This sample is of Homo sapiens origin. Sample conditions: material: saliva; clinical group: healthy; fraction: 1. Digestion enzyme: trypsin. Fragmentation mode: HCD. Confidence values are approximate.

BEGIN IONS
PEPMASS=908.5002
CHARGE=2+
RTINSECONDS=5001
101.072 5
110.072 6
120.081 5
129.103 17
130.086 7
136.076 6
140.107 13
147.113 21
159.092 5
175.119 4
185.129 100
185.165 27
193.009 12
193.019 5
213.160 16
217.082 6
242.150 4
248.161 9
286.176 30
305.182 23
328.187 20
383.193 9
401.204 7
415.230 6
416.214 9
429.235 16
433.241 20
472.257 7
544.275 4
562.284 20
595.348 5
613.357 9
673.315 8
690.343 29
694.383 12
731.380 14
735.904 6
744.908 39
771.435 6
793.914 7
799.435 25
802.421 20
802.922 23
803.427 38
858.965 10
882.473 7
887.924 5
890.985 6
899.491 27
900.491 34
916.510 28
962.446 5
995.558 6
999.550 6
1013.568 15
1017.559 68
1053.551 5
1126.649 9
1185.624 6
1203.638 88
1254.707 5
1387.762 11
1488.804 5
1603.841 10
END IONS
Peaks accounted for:
147.113  y1
248.161  y2
305.182  y3
433.241  y4
562.284  y5
690.343  y6
803.427  y7
916.510  y8
1017.559  y9
1203.638  y10
613.357  b5
799.435  b6
900.491  b7
1013.568  b8
1126.649  b9
1254.707  b10
129.103  y1-H2O
130.086  y1-NH3
415.230  y4-H2O
416.214  y4-NH3
544.275  y5-H2O
673.315  y6-NH3
999.550  y9-H2O
1185.624  y10-H2O
595.348  b5-H2O
882.473  b7-H2O
995.558  b8-H2O
771.435  a6
899.491  precursor-H2O++
242.150  internal LQ
101.072  imm Q
159.092  imm W
Proposed peptide: (+42.01)-VLETKWTLLQEQGTK
Confidence: probable
Competing matches: VLETK(+42.01)WTLLQEQGTK (unlikely)
Mods: acetylation on the N-terminus
Chemical formula: C82H134N20O26
Explained intensity: 55%
Bond coverage: 10 of 14
Protein: Keratin, type II cytoskeletal 6A (KRT6A, P02538)
Taxon: Homo sapiens
Measured neutral mass: 1814.986 Da